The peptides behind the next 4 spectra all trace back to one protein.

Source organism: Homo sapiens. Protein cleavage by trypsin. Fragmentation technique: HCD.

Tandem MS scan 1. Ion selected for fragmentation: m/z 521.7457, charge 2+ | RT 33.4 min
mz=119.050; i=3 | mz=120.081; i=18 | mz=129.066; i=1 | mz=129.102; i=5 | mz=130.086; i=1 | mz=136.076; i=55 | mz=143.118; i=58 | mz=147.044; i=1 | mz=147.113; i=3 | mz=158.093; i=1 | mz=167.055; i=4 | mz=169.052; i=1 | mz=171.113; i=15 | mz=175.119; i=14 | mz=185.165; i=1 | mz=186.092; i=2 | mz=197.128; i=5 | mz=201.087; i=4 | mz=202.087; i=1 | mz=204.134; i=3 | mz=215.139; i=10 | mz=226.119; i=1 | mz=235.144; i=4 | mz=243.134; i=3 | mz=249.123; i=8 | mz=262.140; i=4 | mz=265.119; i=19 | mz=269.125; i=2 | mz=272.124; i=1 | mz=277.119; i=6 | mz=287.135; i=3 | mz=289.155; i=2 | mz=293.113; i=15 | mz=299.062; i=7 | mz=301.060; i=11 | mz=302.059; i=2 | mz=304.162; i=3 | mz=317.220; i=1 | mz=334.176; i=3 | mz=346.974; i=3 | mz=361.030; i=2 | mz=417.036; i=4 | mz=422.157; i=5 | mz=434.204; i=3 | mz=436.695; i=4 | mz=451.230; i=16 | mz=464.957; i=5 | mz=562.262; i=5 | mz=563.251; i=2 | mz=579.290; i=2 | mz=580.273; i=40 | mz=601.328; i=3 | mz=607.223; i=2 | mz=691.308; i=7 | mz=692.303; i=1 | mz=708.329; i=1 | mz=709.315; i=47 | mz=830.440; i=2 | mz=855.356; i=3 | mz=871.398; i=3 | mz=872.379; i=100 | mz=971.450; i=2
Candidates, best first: {"AVYEEFQ[Deamidated]R": 0.99}
Peak annotations: 175.12 (y1+ +R), 304.16 (y2+ +Q[Deamidated]), 451.23 (y3+ +F), 580.27 (y4+ +E), 709.32 (y5+ +E), 872.38 (y6+ +Y), 436.70 (y6++), 971.45 (y7+ +V), 171.11 (b2+ +AV), 334.18 (b3+ +Y), 158.09 (y1-NH3+), 287.14 (y2-NH3+), 434.20 (y3-NH3+), 562.26 (y4-H2O+), 563.25 (y4-NH3+), 691.31 (y5-H2O+), 855.36 (y6-NH3+), 143.12 (a2+), 249.12 (EF-CO internal), 265.12 (YE-CO internal), 277.12 (EF internal), 293.11 (YE internal), 422.16 (YEE internal), 120.08 (Imm-F), 136.08 (Imm-Y)

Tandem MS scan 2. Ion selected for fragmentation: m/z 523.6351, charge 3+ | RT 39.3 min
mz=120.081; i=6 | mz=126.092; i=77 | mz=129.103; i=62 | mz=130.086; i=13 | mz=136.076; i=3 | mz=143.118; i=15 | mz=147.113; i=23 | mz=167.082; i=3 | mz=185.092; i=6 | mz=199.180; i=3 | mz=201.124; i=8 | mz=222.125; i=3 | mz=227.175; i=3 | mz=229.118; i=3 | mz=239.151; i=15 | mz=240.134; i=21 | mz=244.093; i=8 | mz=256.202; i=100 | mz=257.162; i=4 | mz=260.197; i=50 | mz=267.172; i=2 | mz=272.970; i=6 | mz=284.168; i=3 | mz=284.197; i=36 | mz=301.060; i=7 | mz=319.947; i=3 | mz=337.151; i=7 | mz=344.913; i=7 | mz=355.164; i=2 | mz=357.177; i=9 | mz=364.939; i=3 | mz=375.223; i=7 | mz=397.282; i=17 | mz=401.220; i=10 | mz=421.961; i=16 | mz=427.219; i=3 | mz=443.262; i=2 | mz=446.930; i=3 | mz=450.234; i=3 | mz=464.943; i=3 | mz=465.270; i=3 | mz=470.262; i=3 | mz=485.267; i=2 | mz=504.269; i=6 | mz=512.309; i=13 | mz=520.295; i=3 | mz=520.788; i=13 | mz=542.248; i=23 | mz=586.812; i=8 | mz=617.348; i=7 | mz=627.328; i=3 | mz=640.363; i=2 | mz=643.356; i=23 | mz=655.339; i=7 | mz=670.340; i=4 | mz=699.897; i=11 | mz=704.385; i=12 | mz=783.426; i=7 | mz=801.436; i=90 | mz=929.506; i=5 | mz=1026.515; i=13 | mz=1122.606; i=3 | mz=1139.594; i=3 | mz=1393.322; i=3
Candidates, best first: {"[Acetyl]-KLLDQKPSLEDLK": 0.98}
Peak annotations: 147.11 (y1+ +K), 260.20 (y2+ +L), 375.22 (y3+ +D), 504.27 (y4+ +E), 617.35 (y5+ +L), 704.39 (y6+ +S), 801.44 (y7+ +P), 401.22 (y7++), 465.27 (y8++ +K), 586.81 (y10++ +DQ), 643.36 (y11++ +L), 699.90 (y12++ +L), 284.20 (b2+ +[Acetyl]-KL), 397.28 (b3+ +L), 512.31 (b4+ +D), 640.36 (b5+ +Q), 129.10 (y1-H2O+), 130.09 (y1-NH3+), 783.43 (y7-H2O+), 520.30 (y9-H2O++), 520.79 (y9-NH3++), 267.17 (b2-NH3+), 143.12 (a1+), 256.20 (a2+), 167.08 (PS-H2O internal), 185.09 (PS internal), 199.18 (LL-CO internal), 201.12 (SL internal), 227.18 (LL internal), 229.12 (LD internal), 244.09 (DQ internal), 257.16 (QK internal), 357.18 (LDQ internal), 427.22 (PSLE internal), 470.26 (LLDQ internal), 542.25 (PSLED internal)

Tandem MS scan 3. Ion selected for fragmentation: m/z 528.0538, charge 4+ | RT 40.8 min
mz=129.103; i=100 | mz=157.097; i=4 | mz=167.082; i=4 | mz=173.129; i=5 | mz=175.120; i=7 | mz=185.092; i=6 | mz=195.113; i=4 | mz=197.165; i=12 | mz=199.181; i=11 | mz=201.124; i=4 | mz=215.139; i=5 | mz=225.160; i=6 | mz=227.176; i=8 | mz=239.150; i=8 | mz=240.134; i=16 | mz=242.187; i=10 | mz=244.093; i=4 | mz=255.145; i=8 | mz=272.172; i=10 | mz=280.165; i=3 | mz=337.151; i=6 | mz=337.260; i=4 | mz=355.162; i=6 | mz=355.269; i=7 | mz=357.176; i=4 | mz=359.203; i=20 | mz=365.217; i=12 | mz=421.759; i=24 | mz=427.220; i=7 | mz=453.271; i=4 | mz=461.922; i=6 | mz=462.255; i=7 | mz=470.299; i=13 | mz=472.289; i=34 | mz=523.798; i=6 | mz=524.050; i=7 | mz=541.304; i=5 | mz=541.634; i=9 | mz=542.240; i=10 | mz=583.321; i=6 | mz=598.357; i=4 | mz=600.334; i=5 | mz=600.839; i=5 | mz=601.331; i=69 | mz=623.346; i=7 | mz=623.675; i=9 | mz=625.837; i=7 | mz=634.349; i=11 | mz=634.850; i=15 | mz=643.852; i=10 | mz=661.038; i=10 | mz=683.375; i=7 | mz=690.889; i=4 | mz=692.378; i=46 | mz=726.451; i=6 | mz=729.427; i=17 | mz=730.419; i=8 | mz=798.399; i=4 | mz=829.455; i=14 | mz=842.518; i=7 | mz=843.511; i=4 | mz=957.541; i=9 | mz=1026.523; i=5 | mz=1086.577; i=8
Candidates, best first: {"KLLDQKPSLEDLKELSPR": 0.99}
Peak annotations: 175.12 (y1+ +R), 272.17 (y2+ +P), 359.20 (y3+ +S), 472.29 (y4+ +L), 601.33 (y5+ +E), 729.43 (y6+ +K), 365.22 (y6++), 842.52 (y7+ +L), 421.76 (y7++), 957.54 (y8+ +D), 1086.58 (y9+ +E), 600.33 (y10++ +L), 643.85 (y11++ +S), 692.38 (y12++ +P), 461.92 (y12+++), 623.35 (y16+++), 661.04 (y17+++ +L), 242.19 (b2+ +KL), 355.27 (b3+ +L), 470.30 (b4+ +D), 598.36 (b5+ +Q), 726.45 (b6+ +K), 634.35 (b11++), 690.89 (b12++ +L), 255.15 (y2-NH3+), 583.32 (y5-H2O+), 634.85 (y11-H2O++), 683.38 (y12-H2O++), 225.16 (b2-NH3+), 337.26 (b3-H2O+), 453.27 (b4-NH3+), 625.84 (b11-NH3++), 523.80 (parent-NH3++++), 157.10 (PS-CO internal), 167.08 (PS-H2O internal), 173.13 (SL-CO internal), 185.09 (PS internal), 199.18 (LL-CO internal), 201.12 (SL internal), 227.18 (LL internal), 244.09 (DQ internal), 357.18 (LDQ internal), 427.22 (PSLE internal), 462.26 (y12+++ iso1), 524.05 (parent-NH3++++ iso1), 600.84 (y10++ iso1), 623.68 (y16+++ iso1)

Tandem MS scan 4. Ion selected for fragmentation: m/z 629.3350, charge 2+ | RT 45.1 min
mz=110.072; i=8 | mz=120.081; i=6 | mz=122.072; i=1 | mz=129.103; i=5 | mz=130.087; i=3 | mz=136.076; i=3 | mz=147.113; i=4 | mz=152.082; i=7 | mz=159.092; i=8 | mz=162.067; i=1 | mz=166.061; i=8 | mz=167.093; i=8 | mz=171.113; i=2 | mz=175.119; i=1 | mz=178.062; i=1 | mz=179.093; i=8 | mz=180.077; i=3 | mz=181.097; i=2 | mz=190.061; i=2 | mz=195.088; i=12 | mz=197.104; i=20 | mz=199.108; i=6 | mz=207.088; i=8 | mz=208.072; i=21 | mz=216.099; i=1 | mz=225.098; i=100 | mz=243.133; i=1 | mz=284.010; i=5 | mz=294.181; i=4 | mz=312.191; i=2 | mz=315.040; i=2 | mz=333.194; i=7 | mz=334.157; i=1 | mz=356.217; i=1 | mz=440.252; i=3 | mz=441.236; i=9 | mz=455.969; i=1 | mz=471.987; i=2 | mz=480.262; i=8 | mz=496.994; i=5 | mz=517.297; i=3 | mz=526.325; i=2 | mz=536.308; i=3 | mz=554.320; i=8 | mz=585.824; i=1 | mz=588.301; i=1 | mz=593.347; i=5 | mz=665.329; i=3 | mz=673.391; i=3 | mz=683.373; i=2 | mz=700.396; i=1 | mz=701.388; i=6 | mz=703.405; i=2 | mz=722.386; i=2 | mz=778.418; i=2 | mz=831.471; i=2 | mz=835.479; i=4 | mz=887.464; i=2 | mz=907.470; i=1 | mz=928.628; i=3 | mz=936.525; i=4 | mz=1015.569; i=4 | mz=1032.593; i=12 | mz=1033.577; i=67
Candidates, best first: {"SHPTIQ[Deamidated]LFWK": 0.99}
Peak annotations: 147.11 (y1+ +K), 333.19 (y2+ +W), 480.26 (y3+ +F), 593.35 (y4+ +L), 722.39 (y5+ +Q[Deamidated]), 835.48 (y6+ +I), 936.53 (y7+ +T), 1033.58 (y8+ +P), 517.30 (y8++), 585.82 (y9++ +H), 225.10 (b2+ +SH), 665.33 (b6+), 778.42 (b7+ +L), 129.10 (y1-H2O+), 130.09 (y1-NH3+), 1015.57 (y8-H2O+), 207.09 (b2-H2O+), 907.47 (b8-H2O+), 197.10 (a2+), 171.11 (PT-CO internal), 181.10 (PT-H2O internal), 199.11 (PT internal), 243.13 (IQ[Deamidated] internal), 294.18 (PTI-H2O internal), 312.19 (PTI internal), 334.16 (FW internal), 356.22 (IQ[Deamidated]L internal), 441.24 (PTIQ[Deamidated] internal), 554.32 (PTIQ[Deamidated]L internal), 701.39 (PTIQ[Deamidated]LF internal), 110.07 (Imm-H), 120.08 (Imm-F), 159.09 (Imm-W)

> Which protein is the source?
Probable E3 ubiquitin-protein ligase HERC6 (HERC6, Q8IVU3).

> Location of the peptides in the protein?
KLLDQKPSLEDLK (786-798), KLLDQKPSLEDLKELSPR (786-803), AVYEEFQR (870-877), SHPTIQLFWK (924-933).

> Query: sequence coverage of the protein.
Coverage = 36/1022 residues = 4%.